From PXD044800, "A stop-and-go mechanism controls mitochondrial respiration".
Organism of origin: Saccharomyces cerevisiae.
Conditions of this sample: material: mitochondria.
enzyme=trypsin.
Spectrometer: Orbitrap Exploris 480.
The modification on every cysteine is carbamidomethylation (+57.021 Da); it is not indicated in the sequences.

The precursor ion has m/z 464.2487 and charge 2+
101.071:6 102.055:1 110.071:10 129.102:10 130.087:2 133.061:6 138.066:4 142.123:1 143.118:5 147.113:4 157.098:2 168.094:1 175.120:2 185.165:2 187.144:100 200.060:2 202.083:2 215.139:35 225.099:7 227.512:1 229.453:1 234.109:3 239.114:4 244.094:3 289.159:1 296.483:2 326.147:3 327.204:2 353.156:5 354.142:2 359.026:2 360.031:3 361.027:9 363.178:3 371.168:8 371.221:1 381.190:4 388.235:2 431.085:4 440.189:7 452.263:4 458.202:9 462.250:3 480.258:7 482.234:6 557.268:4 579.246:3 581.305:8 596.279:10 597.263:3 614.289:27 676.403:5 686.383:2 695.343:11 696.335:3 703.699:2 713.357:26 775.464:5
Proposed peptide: TLVGVSHTN (prob. 99%)
Modifications: none
Error: +0.8 ppm
Share of listed intensity explained: 73%
Bond coverage: 7 of 8
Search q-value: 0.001
Taxon: Saccharomyces cerevisiae
Observed mass: 926.483 Da
Assignments: y1 +N = 133.061 | y2 +T = 234.109 | y3 +H = 371.168 | y4 +S = 458.202 | y5 +V = 557.268 | y6 +G = 614.289 | y7 +V = 713.357 | b2 +TL = 215.139 | y3-18 = 353.156 | y3-17 = 354.142 | y4-18 = 440.189 | y6-18 = 596.279 | y6-17 = 597.263 | y7-18 = 695.343 | y7-17 = 696.335 | a2 = 187.144 | VG-28 internal = 129.102 | VG internal = 157.098 | SH internal = 225.099 | HT internal = 239.114 | SHT internal = 326.147 | GVSH internal = 381.190 | H immonium = 110.071